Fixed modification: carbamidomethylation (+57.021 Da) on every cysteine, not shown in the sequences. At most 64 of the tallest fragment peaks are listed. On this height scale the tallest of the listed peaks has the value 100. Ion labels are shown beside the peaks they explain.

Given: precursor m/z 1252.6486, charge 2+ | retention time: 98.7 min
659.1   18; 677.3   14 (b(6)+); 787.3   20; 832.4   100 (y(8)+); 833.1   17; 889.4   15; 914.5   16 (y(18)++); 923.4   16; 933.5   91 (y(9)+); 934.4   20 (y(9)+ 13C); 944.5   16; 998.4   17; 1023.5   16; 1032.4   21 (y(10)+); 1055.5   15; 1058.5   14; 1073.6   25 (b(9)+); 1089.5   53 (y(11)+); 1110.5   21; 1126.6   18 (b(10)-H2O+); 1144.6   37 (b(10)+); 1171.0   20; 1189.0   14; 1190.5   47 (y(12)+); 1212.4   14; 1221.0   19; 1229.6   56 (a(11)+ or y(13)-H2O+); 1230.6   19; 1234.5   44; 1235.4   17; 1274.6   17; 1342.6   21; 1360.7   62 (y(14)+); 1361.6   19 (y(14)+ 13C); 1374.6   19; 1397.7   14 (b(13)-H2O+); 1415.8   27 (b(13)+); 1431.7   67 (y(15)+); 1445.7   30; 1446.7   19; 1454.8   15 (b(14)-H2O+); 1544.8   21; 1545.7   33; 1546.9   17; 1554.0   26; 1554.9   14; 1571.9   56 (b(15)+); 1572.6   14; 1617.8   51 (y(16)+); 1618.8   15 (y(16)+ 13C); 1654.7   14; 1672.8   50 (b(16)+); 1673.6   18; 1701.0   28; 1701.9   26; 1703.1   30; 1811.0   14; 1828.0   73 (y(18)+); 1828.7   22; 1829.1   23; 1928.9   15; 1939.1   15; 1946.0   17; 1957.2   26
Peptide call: TVIAYEPIWAIGTGVTPTSGDVEK - high, 90%
Mods: none | Theoretical neutral mass: 2503.2846 Da | Bond coverage: 9 of 23 | Neutral mass: 2503.283 Da | Stretches of unproven order: T1-E6, P7-I8, I11-G12, P17-K24

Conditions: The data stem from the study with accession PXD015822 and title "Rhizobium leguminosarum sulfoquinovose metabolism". The sample analysed here came from Rhizobium cf. leguminosarum. Whole-cell lysates in SDS buffer, acetone precipitation, urea/thiourea resuspension, TCEP reduction, chloroacetamide alkylation, overnight trypsin digestion, C18 StageTip cleanup; label-free DDA on LTQ Orbitrap Elite. Experimental condition: material: whole cell lysate; treatment: sulfoquinovose. Proteins were proteolysed with trypsin. Acquisition: CID on LTQ Orbitrap Elite. Low-resolution MS/MS; allow 0.5 m/z on fragment masses.